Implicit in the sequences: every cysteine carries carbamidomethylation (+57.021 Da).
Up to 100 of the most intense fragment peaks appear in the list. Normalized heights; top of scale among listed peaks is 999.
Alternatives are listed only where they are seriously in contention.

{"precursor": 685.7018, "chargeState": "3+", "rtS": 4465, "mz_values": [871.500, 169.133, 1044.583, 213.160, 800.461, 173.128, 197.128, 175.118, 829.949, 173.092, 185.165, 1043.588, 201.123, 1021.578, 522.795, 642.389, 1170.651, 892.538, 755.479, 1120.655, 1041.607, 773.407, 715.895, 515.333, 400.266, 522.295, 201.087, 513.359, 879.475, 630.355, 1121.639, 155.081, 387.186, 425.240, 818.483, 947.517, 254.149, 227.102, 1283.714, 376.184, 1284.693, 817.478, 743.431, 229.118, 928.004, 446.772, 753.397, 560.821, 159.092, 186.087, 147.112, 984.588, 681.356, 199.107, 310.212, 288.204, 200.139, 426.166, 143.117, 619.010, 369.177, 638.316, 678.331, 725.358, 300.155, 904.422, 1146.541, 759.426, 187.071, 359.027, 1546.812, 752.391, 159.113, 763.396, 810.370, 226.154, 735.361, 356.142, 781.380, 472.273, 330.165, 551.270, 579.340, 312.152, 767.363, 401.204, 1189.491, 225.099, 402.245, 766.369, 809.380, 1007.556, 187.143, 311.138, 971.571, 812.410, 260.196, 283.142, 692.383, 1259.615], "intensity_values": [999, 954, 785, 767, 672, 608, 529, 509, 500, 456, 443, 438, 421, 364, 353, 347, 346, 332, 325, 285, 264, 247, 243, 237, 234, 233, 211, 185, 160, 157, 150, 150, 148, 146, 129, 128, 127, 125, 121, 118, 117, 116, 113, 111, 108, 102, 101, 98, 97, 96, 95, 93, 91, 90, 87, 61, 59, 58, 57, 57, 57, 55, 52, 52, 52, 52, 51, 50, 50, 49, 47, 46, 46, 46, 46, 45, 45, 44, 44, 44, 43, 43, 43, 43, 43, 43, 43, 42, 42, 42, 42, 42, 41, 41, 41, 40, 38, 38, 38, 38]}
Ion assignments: [(175.118, "y1 +R"), (400.266, "y3 +PK"), (513.359, "y4 +L"), (642.389, "y5 +E"), (755.479, "y6 +L"), (892.538, "y7 +H"), (446.772, "y7 2+"), (1021.578, "y8 +E"), (1120.655, "y9 +V"), (560.821, "y9 2+"), (1283.714, "y10 +Y"), (715.895, "y11 2+ +F"), (773.407, "y12 2+ +D"), (829.949, "y13 2+ +L"), (879.475, "y14 2+ +V"), (928.004, "y15 2+ +P"), (619.010, "y15 3+"), (201.087, "b2 +AE"), (173.092, "a2"), (310.212, "int PVL"), (376.184, "int LDF"), (425.240, "int PVLD"), (426.166, "int DFY")]
Possible identities:
* AEPVLDFYVEHLELPKR, probability 99%
Backbone bonds with an ion: 14 of 16; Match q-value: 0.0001; Species: Dreissena polymorpha
Likely interfering peptide: TVEGIAGLDINIR [z=2] - b2 201.123, y2 288.204, b3 330.165, b4 387.186, y3 402.245, y4 515.333, y5 630.355, y7 800.461, y8 871.500, y9 984.588, y10 1041.607, y11 1170.651

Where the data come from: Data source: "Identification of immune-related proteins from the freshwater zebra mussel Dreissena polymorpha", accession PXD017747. Species of origin: Dreissena polymorpha. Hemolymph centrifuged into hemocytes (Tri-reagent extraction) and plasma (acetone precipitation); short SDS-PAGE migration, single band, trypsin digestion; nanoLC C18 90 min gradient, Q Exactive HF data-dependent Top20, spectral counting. Proteins were cut into peptides with trypsin. Data were collected on Q Exactive HF.